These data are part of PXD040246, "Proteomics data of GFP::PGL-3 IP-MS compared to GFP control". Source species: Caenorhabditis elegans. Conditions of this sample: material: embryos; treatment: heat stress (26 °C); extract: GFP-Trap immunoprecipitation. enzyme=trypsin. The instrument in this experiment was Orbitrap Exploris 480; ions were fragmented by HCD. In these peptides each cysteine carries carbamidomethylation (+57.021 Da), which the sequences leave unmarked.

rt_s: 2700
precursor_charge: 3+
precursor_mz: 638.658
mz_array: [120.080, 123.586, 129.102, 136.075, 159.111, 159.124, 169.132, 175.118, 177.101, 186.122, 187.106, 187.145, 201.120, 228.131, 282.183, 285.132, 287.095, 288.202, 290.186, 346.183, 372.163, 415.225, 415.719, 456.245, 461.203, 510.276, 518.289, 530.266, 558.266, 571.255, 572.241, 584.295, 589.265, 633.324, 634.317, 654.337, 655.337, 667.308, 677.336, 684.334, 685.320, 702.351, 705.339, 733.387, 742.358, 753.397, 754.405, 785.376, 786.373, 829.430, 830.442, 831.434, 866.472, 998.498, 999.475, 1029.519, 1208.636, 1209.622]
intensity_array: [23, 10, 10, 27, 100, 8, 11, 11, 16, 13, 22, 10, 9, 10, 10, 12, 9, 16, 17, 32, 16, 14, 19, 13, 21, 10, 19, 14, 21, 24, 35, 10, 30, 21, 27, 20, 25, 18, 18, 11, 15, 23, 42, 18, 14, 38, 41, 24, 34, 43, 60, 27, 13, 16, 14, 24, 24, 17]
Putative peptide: no peptide assigned